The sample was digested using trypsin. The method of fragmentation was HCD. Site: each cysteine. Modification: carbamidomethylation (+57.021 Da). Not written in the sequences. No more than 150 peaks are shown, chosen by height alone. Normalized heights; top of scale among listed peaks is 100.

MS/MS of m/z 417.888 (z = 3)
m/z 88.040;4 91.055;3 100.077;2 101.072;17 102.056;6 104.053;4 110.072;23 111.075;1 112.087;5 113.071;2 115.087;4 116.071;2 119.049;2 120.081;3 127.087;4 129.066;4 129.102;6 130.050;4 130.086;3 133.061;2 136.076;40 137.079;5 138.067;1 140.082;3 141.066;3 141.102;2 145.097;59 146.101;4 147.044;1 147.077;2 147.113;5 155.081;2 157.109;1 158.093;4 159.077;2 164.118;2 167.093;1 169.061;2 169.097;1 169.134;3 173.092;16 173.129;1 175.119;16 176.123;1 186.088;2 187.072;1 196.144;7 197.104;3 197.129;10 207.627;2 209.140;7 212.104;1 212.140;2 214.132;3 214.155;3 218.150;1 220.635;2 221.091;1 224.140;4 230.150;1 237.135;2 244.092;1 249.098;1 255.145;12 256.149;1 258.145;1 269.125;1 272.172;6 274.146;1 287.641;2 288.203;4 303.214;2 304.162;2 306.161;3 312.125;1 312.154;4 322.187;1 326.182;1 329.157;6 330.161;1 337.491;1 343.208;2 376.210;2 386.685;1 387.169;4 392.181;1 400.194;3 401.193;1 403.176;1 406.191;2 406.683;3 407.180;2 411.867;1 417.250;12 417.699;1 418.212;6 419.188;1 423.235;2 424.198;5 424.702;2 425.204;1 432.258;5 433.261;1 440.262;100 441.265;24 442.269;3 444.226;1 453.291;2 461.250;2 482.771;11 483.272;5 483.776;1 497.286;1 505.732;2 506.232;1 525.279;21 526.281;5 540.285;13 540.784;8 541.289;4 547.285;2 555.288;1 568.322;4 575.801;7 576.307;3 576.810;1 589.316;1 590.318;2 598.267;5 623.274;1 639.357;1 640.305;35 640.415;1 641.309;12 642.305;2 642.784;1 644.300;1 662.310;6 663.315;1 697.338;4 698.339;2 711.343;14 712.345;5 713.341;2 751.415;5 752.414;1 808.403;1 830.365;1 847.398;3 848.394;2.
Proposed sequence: TADGRPVDPAPR, confident
PTMs: none; Molecular formula: C52H86N18O18; Precursor neutral mass: 1250.642 Da
Assignments:
* 88.04 = imm D
* 112.09 = imm R-NH3
* 141.10 = PA-CO internal
* 145.10 = a2+
* 146.10 = a2+ M+1
* 155.08 = b2-H2O+
* 157.11 = y1-H2O+
* 158.09 = y1-NH3+
* 159.08 = AD-CO internal
* 169.10 = PA internal
* 169.13 = PV-CO internal
* 173.09 = b2+
* 175.12 = y1+
* 176.12 = y1+ M+1
* 187.07 = AD internal
* 197.13 = PV internal
* 214.13 = GR internal
* 220.64 = y4++
* 244.09 = ADG internal
* 255.15 = y2-NH3+
* 256.15 = y2-NH3+ M+1
* 272.17 = y2+
* 312.15 = PVD internal
* 326.18 = y3-NH3+
* 329.16 = DGR internal
* 330.16 = DGR internal M+1
* 343.21 = y3+
* 376.21 = y7++
* 400.19 = ADGR internal
* 401.19 = ADGR internal M+1
* 423.24 = y4-NH3+
* 440.26 = y4+
* 441.27 = y4+ M+1
* 442.27 = y4+ M+2
* 482.77 = y9++
* 483.27 = y9++ M+1
* 483.78 = y9++ M+2
* 540.29 = y10++
* 540.78 = y10++ M+1
* 541.29 = y10++ M+2
* 555.29 = y5+
* 575.80 = y11++
* 576.31 = y11++ M+1
* 576.81 = y11++ M+2
* 751.42 = y7+
* 752.41 = y7+ M+1